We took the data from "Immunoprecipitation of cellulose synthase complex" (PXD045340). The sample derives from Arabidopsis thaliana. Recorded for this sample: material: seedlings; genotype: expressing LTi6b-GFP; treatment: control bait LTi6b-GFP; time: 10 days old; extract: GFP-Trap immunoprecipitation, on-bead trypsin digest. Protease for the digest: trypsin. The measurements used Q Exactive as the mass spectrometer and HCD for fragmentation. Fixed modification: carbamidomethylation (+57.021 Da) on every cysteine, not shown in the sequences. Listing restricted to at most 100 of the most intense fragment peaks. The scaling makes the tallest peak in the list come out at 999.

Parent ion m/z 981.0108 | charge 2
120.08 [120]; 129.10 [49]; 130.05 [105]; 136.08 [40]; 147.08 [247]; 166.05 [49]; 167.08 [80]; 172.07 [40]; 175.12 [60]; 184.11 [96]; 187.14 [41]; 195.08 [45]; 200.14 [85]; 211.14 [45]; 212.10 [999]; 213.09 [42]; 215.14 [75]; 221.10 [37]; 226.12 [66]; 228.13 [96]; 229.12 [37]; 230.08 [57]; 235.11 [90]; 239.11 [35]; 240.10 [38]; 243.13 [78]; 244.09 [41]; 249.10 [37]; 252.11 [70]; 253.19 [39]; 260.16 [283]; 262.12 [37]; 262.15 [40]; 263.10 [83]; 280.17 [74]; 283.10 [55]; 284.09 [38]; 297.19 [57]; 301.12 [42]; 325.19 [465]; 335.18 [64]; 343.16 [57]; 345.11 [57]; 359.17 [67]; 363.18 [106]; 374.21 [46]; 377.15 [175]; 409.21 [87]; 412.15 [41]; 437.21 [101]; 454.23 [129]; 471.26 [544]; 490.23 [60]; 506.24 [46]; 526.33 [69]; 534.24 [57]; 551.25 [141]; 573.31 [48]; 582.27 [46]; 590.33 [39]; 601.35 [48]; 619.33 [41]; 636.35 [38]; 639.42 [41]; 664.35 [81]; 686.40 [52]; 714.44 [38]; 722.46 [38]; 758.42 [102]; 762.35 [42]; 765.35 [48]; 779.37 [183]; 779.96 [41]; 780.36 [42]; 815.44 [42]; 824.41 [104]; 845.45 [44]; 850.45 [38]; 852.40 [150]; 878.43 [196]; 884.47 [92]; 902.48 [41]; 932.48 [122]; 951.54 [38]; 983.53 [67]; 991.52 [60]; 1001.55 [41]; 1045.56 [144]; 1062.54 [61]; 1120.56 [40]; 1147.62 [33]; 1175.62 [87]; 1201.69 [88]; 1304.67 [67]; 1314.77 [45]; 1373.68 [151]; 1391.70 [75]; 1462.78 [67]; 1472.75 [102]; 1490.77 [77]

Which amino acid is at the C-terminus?
Q, glutamine.

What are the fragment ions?
147.08 is y1 +Q; 260.16 is y2 +L; 374.21 is y3 +N; 471.26 is y4 +P; 263.10 is b2 +DF; 377.15 is b3 +N; 490.23 is b4 +L; 852.40 is b7 +PQH; 1062.54 is b9 +PL; 1175.62 is b10 +I; 1304.67 is b11 +E; 1391.70 is b12 +S; 1490.77 is b13 +V; 130.05 is y1-NH3; 243.13 is y2-NH3; 454.23 is y4-NH3; 1373.68 is b12-H2O; 1472.75 is b13-H2O; 235.11 is a2; 824.41 is a7; 325.19 is NLP internal; 363.18 is PQH internal; 573.31 is PQHPL internal; 686.40 is PQHPLI internal; 120.08 is imm(F)

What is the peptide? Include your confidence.
DFNLPQHPLIESVPNLQ
Confidence: secure, 99%

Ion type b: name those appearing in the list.
b2, b3, b4, b7, b9, b10, b11, b12 and b13.